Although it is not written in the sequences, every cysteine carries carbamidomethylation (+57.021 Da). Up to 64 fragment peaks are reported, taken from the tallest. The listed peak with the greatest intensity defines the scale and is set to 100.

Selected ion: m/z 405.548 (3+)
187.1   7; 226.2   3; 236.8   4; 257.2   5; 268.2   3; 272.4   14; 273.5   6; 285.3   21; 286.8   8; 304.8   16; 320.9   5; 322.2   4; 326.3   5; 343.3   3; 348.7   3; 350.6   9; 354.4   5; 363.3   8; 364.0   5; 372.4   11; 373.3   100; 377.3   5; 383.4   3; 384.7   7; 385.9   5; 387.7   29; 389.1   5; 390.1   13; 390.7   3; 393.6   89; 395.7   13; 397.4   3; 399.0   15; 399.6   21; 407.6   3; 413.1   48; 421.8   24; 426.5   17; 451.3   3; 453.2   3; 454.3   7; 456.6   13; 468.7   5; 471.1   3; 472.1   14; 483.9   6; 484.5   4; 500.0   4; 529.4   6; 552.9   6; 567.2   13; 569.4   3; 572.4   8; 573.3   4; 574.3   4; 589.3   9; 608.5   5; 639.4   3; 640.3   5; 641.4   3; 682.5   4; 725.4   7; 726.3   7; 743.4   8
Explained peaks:
m/z 272.4: y2
m/z 373.3: y3
m/z 529.4: y5
m/z 285.3: b2
m/z 572.4: b5
m/z 743.4: b7
m/z 372.4: b7 2+
m/z 421.8: b8 2+
m/z 363.3: b7-H2O 2+
m/z 413.1: b8-H2O 2+
m/z 257.2: a2
m/z 399.6: prec-H2O 3+
m/z 573.3: b5 isotope
Peptide candidates: {"FHSVTNGVTPR": 0.99}
Modifications: none
Chemical formula: C53H83N17O16
Share of listed intensity explained: 39%
Bond coverage: 6 of 10
Protein: Alpha-1,4 glucan phosphorylase (FXB42_12545, A0A5D0WJT8)
Protein's organism: Acetobacterium wieringae
Measured neutral mass: 1213.622 Da
Order not shown by the fragments: F1-H2, S3-T5, P10-R11

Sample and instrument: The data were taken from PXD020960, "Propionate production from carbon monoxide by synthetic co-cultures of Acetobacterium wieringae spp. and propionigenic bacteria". Species listed for the study: Acetobacterium wieringae and Anaerotignum neopropionicum DSM 3847. Sample conditions: strain: Acetobacterium wieringae strain JM + Anaerotignum neopropionicum DSM 3847; material: cell pellet; treatment: carbon monoxide with 20 mM acetate; medium: basal medium with 1 mM formate, 0.1 g/L yeast extract, 20 mM acetate, CO/N2/CO2 (50:30:20) headspace; time: day 4; extract: SDS lysate, in-gel trypsin digest; fraction: gel slice 1. Proteins were proteolysed with trypsin. MS/MS on LTQ Orbitrap, fragmentation by CID. Fragments were measured at unit resolution, so match them within 0.5 m/z.